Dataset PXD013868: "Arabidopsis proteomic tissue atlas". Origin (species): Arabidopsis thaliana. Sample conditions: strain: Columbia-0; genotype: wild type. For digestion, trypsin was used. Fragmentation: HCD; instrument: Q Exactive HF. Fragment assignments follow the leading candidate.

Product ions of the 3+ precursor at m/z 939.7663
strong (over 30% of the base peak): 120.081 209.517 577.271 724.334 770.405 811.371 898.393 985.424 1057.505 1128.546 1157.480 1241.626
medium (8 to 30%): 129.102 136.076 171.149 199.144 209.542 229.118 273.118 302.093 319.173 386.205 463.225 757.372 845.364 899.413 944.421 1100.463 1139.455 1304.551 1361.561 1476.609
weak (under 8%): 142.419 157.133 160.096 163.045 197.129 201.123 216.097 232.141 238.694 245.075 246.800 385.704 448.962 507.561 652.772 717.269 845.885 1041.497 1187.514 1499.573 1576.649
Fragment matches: {"1157.480": "y12", "985.424": "y10", "811.371": "y8", "1128.546": "b10", "898.393": "y9", "577.271": "y6", "1241.626": "b11", "724.334": "y7", "1057.505": "b9", "120.081": "imm(F)", "463.225": "y5", "1100.463": "y11", "757.372": "b14(2+)", "229.118": "b2", "944.421": "b8", "1361.561": "y14", "319.173": "y3", "1304.551": "y13", "273.118": "internal TNG", "845.364": "b7", "386.205": "internal LTNG", "1139.455": "y12-18", "201.123": "a2", "1576.649": "y16", "232.141": "y2", "245.075": "internal DE", "216.097": "internal TN", "652.772": "y13(2+)"}
Possible identities:
- IDEDEDKVLALTNGFGDSSSFNGSSGR - 0.99
Mass error: +1.2 ppm; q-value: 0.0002; Neutral mass: 2816.277 Da